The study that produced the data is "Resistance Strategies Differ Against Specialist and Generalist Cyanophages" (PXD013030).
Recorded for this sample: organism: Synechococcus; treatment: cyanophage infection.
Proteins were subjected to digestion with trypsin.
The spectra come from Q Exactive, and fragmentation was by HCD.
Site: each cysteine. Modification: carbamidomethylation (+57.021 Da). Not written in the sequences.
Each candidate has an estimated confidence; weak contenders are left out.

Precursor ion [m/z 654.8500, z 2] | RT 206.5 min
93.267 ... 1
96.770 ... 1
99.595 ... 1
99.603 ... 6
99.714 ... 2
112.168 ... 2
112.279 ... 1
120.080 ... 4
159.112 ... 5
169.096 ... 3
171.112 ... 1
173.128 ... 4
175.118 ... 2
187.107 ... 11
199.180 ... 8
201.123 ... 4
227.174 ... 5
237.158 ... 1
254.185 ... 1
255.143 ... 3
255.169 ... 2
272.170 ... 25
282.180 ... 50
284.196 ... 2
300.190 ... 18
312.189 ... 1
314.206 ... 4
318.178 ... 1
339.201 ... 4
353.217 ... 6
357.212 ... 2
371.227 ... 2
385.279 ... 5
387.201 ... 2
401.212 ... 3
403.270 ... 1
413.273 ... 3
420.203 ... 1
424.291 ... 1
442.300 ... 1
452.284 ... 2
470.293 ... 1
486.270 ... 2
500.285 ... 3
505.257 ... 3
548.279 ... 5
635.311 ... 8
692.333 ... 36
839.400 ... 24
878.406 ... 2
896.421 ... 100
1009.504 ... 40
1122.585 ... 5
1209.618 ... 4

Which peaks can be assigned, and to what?
y_1 +R (175.118), y_2 +P (272.170), y_3 +E (401.212), y_4 +F (548.279), y_5 +S (635.311), y_6 +G (692.333), y_7 +F (839.400), y_7++ (420.203), y_8 +G (896.421), y_9 +L (1009.504), y_9++ (505.257), y_10 +I (1122.585), y_11 +S (1209.618), b_2 +VS (187.107), b_3 +I (300.190), b_4 +L (413.273), b_5 +G (470.293), y_2-NH3 (255.143), y_8-H2O (878.406), b_2-H2O (169.096), b_3-H2O (282.180), b_5-H2O (452.284), a_2 (159.112), a_4 (385.279), a_5 (442.300), internal-LG (171.112), internal-SI-CO (173.128), internal-IL-CO (199.180), internal-SI (201.123), internal-IL (227.174), internal-ILG (284.196), internal-SIL (314.206), internal-LGF (318.178), internal-SILG (371.227), imm(F) (120.080)

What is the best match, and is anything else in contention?
VSILGFGSFEPR
Estimated probability: 99%

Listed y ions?
y1, y2, y3, y4, y5, y6, y7, y8, y9, y10 and y11.

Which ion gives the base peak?
The m/z 896.421 peak is y_8, meaning the last 8 residues (GFGSFEPR), charge 1+.

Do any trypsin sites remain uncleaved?
No site was missed.

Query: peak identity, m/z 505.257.
The m/z 505.257 peak is y_9++, meaning the last 9 residues (LGFGSFEPR), charge 2+.